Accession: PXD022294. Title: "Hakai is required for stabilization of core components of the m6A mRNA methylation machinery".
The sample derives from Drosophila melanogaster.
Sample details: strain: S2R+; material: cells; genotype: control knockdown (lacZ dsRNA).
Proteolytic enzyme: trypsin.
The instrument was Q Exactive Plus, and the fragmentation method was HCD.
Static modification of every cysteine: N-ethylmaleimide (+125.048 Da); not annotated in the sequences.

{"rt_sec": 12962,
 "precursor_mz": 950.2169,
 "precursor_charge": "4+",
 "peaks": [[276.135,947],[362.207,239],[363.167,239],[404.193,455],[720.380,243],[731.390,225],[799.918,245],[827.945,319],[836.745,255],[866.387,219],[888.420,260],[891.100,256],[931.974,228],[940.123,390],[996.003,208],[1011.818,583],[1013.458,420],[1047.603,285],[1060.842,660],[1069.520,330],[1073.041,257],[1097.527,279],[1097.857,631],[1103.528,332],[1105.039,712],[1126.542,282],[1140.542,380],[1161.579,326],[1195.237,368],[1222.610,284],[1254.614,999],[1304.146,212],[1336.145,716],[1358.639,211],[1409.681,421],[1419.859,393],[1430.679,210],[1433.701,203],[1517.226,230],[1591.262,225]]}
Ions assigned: 731.390 (y12++), 799.918 (y13++ +H), 931.974 (y15++ +TY), 996.003 (y16++ +Q), 1069.520 (y17++ +M[Oxidation]), 1105.039 (y18++ +A), 1161.579 (y19++ +I), 1254.614 (y21++ +GE), 836.745 (y21+++), 1336.145 (y22++ +Y), 891.100 (y22+++), 1409.681 (y23++ +F), 940.123 (y23+++), 1517.226 (y25++ +SQ), 1011.818 (y25+++), 1060.842 (y26+++ +F), 1103.528 (y27+++ +Q), 1195.237 (y29+++ +FQ), 362.207 (b3 +TIF), 1073.041 (y18-CH4SO++), 1222.610 (y21-CH4SO++), 1304.146 (y22-CH4SO++), 276.135 (int. FQ), 363.167 (int. QFS), 404.193 (int. FQQ)
Possible peptides:
1. TIFQQFSQFYGEIAM[Oxidation]QTYHFEREEAEVAILR (high, 90%)
Chemical formula: C173H253N43O52S
Calculated monoisotopic mass: 3796.8195 Da
Bond coverage: 15 of 30
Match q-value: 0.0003
Species: Drosophila melanogaster
Neutral mass: 3796.838 Da
Residues whose order the peaks leave open: T1-I2, S7-Q8, G11-E12, T17-Y18, F20-R31